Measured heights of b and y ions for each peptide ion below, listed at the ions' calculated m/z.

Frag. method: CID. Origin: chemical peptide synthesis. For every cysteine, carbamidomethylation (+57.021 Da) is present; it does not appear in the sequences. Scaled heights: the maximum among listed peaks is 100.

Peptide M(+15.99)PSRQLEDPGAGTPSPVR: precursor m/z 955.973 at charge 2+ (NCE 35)
274.187 1 y2
332.127 1 b3
371.240 1 y3
421.230 1 y9++
458.272 1 y4
469.756 1 y10++
488.229 1 b4
527.270 1 y11++
555.325 1 y5
564.261 1 b10++
591.791 1 y12++
616.287 1 b5
628.290 1 b12++
648.333 1 y13++
656.373 1 y6
712.362 1 y14++
713.394 1 y7
727.341 1 b14++
729.371 2 b6
770.857 1 b15++
784.431 1 y8
790.413 1 y15++
833.929 3 y16++
841.453 1 y9
858.414 4 b7
868.917 1 b17++
882.455 1 y17++
938.505 100 y10
973.441 49 b8
1053.532 3 y11
1127.515 1 b10
1182.575 1 y12
1198.552 1 b11
1255.574 1 b12
1295.659 1 y13
1356.621 1 b13
1423.718 1 y14
1453.674 1 b14
1540.706 1 b15
1736.827 1 b17
1763.903 1 y17

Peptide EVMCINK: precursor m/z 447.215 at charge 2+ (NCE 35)
147.113 15 y1
229.118 10 b2
261.156 74 y2
267.639 3 y4++
333.159 100 y5++
360.159 8 b3
374.240 65 y3
382.693 3 y6++
520.189 5 b4
534.270 93 y4
633.273 3 b5
665.311 41 y5
747.316 4 b6
764.379 3 y6

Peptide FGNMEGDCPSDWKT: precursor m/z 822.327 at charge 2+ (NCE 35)
248.160 7 y2
319.140 14 b3
434.240 39 y3
447.195 1 y7++
450.181 6 b4
533.219 1 y9++
549.267 10 y4
579.223 17 b5
636.245 8 b6
636.299 8 y5
663.260 3 y11++
720.282 7 y12++
733.352 97 y6
748.793 3 y13++
751.272 37 b7
762.798 9 b13++
893.382 71 y7
911.302 27 b8
1008.355 18 b9
1008.409 18 y8
1065.431 100 y9
1095.387 9 b10
1194.473 52 y10
1210.414 68 b11
1325.514 14 y11
1396.493 43 b12
1439.557 1 y12
1496.578 1 y13
1524.588 1 b13

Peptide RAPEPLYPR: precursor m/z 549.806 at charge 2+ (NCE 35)
175.119 4 y1
228.146 5 b2
272.172 7 y2
276.150 1 b5++
323.190 2 y5++
325.198 1 b3
332.692 1 b6++
387.711 1 y6++
414.224 1 b7++
435.235 4 y3
436.237 4 y7++
454.241 60 b4
462.751 1 b8++
471.756 2 y8++
548.319 1 y4
551.294 1 b5
645.372 100 y5
664.378 19 b6
774.414 2 y6
827.441 42 b7
871.467 41 y7
924.494 6 b8
942.504 31 y8

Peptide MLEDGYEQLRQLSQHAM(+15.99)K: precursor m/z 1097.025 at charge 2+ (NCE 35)
365.185 3 y3
374.174 1 b3
489.201 3 b4
502.244 7 y4
546.223 1 b5
614.335 1 y10++
618.290 1 b10++
630.303 1 y5
678.364 5 y11++
682.319 3 b11++
709.286 3 b6
717.335 12 y6
738.861 3 b12++
742.886 2 y12++
782.377 1 b13++
824.417 2 y13++
830.419 3 y7
838.329 4 b7
846.406 2 b14++
852.928 100 y14++
910.441 20 y15++
914.936 15 b15++
950.455 55 b16++
958.477 5 y8
966.387 4 b8
974.963 5 y16++
1023.972 50 b17++
1031.505 3 y17++
1079.471 53 b9
1114.579 6 y9
1227.663 4 y10
1235.573 10 b10
1355.721 6 y11
1363.631 6 b11
1476.715 24 b12
1484.764 2 y12
1563.747 8 b13
1647.827 1 y13
1691.806 26 b14
1704.849 1 y14
1828.865 11 b15
1899.902 4 b16
1948.918 1 y16

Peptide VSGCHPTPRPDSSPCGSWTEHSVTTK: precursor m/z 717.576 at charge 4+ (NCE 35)
244.129 1 b3
248.160 3 y2
268.158 1 y5++
271.113 2 b5++
319.639 1 b6++
331.496 2 b9+++
336.687 9 y6++
349.208 5 y3
363.517 1 y9+++
370.163 2 b7++
392.528 4 y10+++
401.209 2 y7++
402.189 1 b11+++
404.160 5 b4
411.535 3 y11+++
431.200 4 b12+++
448.277 7 y4
451.733 13 y8++
460.210 4 b13+++
492.561 2 b14+++
496.740 11 b9++
497.230 11 y13+++
526.240 5 y14+++
535.309 18 y5
541.219 21 b5
544.772 13 y9++
545.267 13 b10++
545.905 18 b15+++
555.251 7 y15+++
588.288 4 y10++
593.923 7 b17+++
602.780 14 b11++
616.799 7 y11++
625.944 13 y17+++
638.271 5 b6
646.296 10 b12++
672.367 64 y6
677.978 1 y18+++
689.632 70 b19+++
689.812 70 b13++
732.646 3 b20+++
738.338 2 b14++
739.319 3 b7
744.011 3 y20+++
745.341 11 y13++
776.362 100 y21+++
778.332 12 b21+++
788.857 3 y14++
801.410 30 y7
807.343 16 b22+++
818.354 8 b15++
822.049 45 y22+++
832.373 14 y15++
836.372 6 b8
840.366 11 b23+++
846.865 4 b16++
874.048 14 b24+++
875.392 18 y23+++
890.380 36 b17++
894.399 29 y24+++
902.458 35 y8
907.731 9 b25+++
923.410 24 y25+++
938.413 12 y17++
983.420 9 b18++
1016.463 3 y18++
1088.537 4 y9
1089.526 10 b10
1098.465 11 b20++
1115.513 2 y20++
1164.040 7 y21++
1175.569 4 y10
1204.553 2 b11
1210.511 1 b22++
1232.569 2 y22++
1232.591 2 y11
1341.095 1 y24++
1361.093 1 b25++
1378.617 1 b13
1392.621 1 y12
1489.674 1 y13
1663.738 1 y15